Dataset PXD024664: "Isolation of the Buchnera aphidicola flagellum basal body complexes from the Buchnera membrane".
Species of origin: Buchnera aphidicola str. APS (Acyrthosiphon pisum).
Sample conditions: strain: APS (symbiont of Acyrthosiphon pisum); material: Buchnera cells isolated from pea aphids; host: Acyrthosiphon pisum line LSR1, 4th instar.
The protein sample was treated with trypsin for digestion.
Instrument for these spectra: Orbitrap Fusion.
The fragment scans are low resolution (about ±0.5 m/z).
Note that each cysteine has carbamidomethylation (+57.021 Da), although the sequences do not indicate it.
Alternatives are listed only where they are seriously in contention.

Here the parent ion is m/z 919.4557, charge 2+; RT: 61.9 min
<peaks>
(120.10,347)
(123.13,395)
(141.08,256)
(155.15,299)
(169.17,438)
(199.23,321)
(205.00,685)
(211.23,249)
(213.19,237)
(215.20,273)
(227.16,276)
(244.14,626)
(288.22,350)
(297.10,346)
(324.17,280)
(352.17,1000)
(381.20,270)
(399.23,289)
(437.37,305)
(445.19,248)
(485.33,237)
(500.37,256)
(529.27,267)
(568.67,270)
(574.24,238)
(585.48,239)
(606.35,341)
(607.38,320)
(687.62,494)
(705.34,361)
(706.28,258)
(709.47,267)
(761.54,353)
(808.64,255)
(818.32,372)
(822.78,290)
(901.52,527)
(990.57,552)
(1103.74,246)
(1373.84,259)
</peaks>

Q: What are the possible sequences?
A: M[+15.9949]GFIEDVETIMAQIPK
Estimated probability: 99%

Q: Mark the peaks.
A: 244.14 -> y2 | 485.33 -> y4 | 901.52 -> y8 | 1373.84 -> y12 | 687.62 -> y12++ | 205.00 -> b2 | 352.17 -> b3 | 709.47 -> b6 | 227.16 -> y2-NH3 | 808.64 -> y14-H2O++ | 324.17 -> a3 | 120.10 -> immonium F